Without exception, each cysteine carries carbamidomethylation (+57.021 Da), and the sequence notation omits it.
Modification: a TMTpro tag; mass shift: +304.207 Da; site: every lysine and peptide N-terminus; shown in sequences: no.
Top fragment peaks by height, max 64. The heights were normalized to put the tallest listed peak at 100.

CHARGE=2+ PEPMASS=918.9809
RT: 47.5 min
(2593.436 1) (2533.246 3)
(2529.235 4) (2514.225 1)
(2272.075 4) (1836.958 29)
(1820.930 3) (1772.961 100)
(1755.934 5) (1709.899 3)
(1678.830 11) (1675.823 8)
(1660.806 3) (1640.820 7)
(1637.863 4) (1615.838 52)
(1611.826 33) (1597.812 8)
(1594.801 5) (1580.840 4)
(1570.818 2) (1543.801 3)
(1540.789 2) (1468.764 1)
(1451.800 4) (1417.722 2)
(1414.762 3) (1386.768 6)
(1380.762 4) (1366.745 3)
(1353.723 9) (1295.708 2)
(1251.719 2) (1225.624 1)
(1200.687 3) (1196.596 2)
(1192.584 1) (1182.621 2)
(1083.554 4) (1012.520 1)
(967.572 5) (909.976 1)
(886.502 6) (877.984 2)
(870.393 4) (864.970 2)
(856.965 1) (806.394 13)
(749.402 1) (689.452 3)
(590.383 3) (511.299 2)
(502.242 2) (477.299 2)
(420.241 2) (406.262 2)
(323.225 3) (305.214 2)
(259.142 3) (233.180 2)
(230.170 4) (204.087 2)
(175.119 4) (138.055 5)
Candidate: DKDNFWM[+15.9949]TR [probable]
PTMs: oxidation on M7 | Error: -0.7 ppm | Backbone bonds with an ion: 4 of 8 | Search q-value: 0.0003 | Taxon: Rattus norvegicus | Precursor neutral mass: 1835.947 Da | Order taken from the database: K2-D3, N4-W6, M7-T8
Interpreted peaks: 175.119: y1 | 259.142: y2-NH3 | 305.214: whole tag | 420.241: b1 | 806.394: y6-CH4SO | 870.393: y6 | 909.976: precursor-H2O++ | 967.572: b3 | 1353.723: y8-CH4SO | 1386.768: a6 | 1414.762: b6 | 1417.722: y8 | 1836.958: precursor

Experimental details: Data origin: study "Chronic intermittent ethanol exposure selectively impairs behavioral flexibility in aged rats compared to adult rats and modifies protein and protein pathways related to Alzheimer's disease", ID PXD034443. Material from Rattus norvegicus was analysed. Sample conditions: material: hippocampus; time: aged (70 weeks old at start); tmt mix: ethanol gavage and water gavage rats; fraction: 8. The enzyme used for digestion was trypsin. Tandem mass spectra were obtained on Q Exactive HF.